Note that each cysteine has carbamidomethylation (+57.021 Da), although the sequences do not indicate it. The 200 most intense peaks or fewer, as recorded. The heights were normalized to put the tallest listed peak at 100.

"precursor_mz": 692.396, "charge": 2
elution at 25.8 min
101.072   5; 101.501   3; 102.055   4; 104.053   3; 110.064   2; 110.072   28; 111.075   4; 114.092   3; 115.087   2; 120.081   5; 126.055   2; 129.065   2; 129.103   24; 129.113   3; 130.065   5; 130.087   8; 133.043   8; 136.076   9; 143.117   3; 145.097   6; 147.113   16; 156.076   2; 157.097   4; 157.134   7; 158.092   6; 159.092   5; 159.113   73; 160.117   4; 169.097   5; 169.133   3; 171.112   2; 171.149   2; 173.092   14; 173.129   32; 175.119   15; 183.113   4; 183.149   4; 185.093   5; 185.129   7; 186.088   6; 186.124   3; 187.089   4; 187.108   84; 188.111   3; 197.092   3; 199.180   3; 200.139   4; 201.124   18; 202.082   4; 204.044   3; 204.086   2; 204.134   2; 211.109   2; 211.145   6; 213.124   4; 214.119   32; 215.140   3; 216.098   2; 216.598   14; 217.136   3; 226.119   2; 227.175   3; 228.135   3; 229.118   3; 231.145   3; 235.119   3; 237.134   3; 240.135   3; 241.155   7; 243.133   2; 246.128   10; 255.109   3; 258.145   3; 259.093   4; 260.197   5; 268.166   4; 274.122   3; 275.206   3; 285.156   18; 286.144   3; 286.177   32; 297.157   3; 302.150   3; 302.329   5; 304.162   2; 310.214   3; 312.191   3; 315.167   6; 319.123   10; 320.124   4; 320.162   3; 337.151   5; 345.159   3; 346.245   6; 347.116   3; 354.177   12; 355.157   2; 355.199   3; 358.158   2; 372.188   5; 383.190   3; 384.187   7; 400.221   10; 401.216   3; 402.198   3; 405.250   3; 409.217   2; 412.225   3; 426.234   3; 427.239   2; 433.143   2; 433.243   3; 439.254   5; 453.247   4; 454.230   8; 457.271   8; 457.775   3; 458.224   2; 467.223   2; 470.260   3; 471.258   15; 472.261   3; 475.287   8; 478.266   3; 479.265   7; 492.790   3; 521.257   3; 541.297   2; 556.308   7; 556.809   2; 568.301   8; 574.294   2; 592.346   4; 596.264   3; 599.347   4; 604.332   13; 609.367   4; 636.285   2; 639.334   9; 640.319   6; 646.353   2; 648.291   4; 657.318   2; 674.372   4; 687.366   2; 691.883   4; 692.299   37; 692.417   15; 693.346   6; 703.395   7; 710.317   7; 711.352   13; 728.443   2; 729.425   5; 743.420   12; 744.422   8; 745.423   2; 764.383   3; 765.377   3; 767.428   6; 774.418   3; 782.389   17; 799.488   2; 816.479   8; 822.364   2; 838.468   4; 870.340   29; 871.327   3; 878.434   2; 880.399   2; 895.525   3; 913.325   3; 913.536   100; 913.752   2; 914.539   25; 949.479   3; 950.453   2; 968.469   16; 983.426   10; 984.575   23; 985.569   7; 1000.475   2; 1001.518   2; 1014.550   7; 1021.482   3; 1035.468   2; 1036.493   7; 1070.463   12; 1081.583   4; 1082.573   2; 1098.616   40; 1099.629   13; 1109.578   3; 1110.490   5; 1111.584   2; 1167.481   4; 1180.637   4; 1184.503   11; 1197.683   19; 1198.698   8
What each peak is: 147.113: y1 +K, 275.206: y2 +K, 346.245: y3 +A, 475.287: y4 +E, 604.332: y5 +E, 703.395: y6 +V, 816.479: y7 +L, 913.536: y8 +P, 457.271: y8++, 984.575: y9 +A, 492.790: y9++, 1098.616: y10 +N, 1197.683: y11 +V, 599.347: y11++, 187.108: b2 +SV, 286.177: b3 +V, 400.221: b4 +N, 471.258: b5 +A, 1109.578: b11, 129.103: y1-H2O, 130.087: y1-NH3, 895.525: y8-H2O, 1081.583: y10-NH3, 541.297: y10-NH3++, 169.097: b2-H2O, 268.166: b3-H2O, 383.190: b4-NH3, 453.247: b5-H2O, 454.230: b5-NH3, 159.113: a2, 158.092: NA-CO internal, 183.149: PL-CO internal, 186.088: NA internal, 186.124: VN-CO internal, 200.139: AK internal, 201.124: VE-CO internal, 211.109: VE-H2O internal, 211.145: PL internal, 214.119: VN internal, 229.118: VE internal, 259.093: EE internal, 285.156: VNA internal, 310.214: PLV internal, 358.158: VEE internal, 439.254: PLVE internal, 458.224: EEAK internal, 568.301: PLVEE internal, 639.334: PLVEEA internal, 102.055: E immonium, 160.117: a2 iso1, 188.111: b2 iso1, 457.775: y8++ iso1, 472.261: b5 iso1, 914.539: y8 iso1, 1099.629: y10 iso1
Match: SVVNAPLVEEAKK (confident, 99%)
Mods: none
Chemical formula: C61H106N16O20
Intensity explained: 49%
Backbone bonds with an ion: 11 of 12
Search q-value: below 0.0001
Precursor neutral mass: 1382.777 Da

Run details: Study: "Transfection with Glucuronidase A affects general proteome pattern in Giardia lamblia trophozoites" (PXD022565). The sample was sourced from Giardia duodenalis assemblage B. Experimental condition: strain: WBC6; material: trophozoites; genotype: wild type (untransfected); medium: modified TYI-S-33. Protein cleavage by trypsin. Instrument = Q Exactive HF; fragmentation = HCD.